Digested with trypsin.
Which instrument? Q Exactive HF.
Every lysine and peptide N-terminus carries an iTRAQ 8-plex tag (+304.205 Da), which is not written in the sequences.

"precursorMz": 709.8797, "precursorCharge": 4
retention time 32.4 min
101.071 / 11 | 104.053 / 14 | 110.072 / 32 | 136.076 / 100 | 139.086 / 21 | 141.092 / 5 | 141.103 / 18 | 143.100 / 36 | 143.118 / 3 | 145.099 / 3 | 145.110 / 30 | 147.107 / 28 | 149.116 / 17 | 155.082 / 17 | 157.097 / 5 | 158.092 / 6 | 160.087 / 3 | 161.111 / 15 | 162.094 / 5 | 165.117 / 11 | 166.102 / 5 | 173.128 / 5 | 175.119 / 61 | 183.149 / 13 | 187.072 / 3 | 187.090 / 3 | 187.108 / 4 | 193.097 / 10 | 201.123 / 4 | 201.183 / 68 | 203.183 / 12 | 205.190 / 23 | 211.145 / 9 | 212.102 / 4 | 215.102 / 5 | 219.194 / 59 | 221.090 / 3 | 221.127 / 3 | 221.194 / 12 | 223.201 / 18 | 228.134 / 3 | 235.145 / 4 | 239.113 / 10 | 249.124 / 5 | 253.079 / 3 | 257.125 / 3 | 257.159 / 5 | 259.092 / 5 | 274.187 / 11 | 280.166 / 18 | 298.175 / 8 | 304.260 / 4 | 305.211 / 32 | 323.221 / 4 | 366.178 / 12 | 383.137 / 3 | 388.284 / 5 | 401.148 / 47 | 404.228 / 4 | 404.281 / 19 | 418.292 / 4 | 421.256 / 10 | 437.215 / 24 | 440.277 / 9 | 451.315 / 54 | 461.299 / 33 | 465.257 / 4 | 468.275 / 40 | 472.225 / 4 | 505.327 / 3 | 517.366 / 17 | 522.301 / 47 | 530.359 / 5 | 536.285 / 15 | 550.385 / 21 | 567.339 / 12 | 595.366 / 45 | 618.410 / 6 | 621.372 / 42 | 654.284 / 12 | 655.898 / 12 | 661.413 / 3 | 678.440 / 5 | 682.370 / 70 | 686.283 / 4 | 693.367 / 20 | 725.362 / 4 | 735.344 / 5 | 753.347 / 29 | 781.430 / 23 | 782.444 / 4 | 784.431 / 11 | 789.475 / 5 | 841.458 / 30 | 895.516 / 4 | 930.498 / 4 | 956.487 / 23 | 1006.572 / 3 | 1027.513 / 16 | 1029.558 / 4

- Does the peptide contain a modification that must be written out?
  No reportable modification.

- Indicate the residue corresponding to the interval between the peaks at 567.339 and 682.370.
  For a gap of 115.031, the match is aspartate (D), with residue mass 115.027.

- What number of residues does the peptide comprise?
  The peptide is 20 residues long.

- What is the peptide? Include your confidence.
  YVDVPKPGMDVADGYVTFVR (0.90)

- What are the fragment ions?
  136.076 = immonium Y; 682.370 = b3; 175.119 = y1; 401.148 = internal PGMD; 522.301 = y4; 621.372 = y5; 468.275 = b1; 305.211 = cleaved tag; 841.458 = y7; 781.430 = b4; 956.487 = y8; 1027.513 = y9; 104.053 = immonium M; 567.339 = b2; 655.898 = b6^2; 784.431 = y6; 274.187 = y2; 421.256 = y3; 440.277 = a1; 158.092 = y1-NH3; 257.159 = y2-NH3; 930.498 = internal PKPGMD; 404.228 = y3-NH3